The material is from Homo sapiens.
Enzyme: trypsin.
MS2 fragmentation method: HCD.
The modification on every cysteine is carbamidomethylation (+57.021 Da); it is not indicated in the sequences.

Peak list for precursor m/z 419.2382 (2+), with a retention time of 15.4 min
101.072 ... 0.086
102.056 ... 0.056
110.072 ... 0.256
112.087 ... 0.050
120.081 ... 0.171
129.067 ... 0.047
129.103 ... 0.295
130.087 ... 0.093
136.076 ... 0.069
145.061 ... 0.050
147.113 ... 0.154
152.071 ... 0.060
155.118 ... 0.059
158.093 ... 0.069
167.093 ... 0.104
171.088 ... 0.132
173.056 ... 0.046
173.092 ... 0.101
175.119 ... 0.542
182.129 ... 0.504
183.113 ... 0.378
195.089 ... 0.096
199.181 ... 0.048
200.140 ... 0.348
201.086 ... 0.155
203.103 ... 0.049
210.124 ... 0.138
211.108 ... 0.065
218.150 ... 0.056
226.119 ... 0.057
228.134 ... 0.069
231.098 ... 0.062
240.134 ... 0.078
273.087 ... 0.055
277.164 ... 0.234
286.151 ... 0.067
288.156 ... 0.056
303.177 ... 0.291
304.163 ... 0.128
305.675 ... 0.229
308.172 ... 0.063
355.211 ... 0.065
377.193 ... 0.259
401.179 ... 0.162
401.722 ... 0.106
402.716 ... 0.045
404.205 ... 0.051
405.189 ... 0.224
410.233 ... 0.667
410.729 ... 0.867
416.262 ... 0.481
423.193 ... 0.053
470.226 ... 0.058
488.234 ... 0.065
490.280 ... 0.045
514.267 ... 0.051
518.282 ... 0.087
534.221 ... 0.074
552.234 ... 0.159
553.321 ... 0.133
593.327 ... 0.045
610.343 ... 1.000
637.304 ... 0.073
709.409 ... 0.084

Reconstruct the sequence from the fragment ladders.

The precursor is at m/z 419.2382, its charge is 2+, and its neutral mass is 836.462 Da.

Take water plus a proton (19.018) as the start and read the y series from the C-terminus:
y1 175.119: +156.101 = R
y2 303.177: +128.058 = Q
y3 416.262: +113.085 = L/I
y4 553.321: +137.059 = H
y5 610.343: +57.022 = G
y6 709.409: +99.066 = V
MH+ minus the last y ion: 128.06 = Q

Match = QVGHLQR, mass (calc.) = 836.462 Da. The ladders do not distinguish L from I.

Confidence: 99%
Peak annotations: [(101.072, "a1"), (110.072, "imm(H)"), (112.087, "imm(R-NH3)"), (158.093, "y1-NH3"), (167.093, "int GH-CO"), (175.119, "y1"), (195.089, "int GH"), (200.140, "a2"), (210.124, "b2-H2O"), (211.108, "b2-NH3"), (228.134, "b2"), (277.164, "y4++"), (286.151, "y2-NH3"), (303.177, "y2"), (305.675, "y5++"), (308.172, "int GHL"), (355.211, "y6++"), (404.205, "b4-H2O"), (405.189, "b4-NH3"), (410.233, "precursor-H2O++"), (410.729, "precursor-NH3++"), (416.262, "y3"), (553.321, "y4"), (610.343, "y5"), (709.409, "y6")]